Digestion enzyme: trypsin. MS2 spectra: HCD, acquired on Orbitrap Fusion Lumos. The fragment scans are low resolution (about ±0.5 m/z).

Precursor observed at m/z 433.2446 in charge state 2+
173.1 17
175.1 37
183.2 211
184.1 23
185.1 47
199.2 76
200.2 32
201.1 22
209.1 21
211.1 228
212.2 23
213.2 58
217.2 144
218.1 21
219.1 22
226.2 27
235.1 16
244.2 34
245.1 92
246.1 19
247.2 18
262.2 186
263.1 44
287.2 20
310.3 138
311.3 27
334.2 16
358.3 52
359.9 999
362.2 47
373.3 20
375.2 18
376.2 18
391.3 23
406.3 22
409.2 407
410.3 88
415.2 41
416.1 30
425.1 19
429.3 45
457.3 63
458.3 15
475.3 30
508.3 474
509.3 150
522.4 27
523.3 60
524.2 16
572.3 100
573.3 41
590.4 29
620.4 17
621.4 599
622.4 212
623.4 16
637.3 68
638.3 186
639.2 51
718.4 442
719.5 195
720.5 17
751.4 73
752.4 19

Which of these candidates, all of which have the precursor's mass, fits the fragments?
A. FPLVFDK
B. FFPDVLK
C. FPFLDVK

A, that is, FPLVFDK.

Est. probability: 0.99
Peak identities: 359.9 y6++; 621.4 y5; 508.3 y4; 718.4 y6; 409.2 y3; 622.4 y5 iso1; 262.2 y2; 509.3 y4 iso1; 217.2 a2; 245.1 b2; 410.3 y3 iso1; 457.3 b4; 358.3 b3; 429.3 a4; 244.2 y2-H2O; 391.3 y3-H2O; 458.3 b4 iso1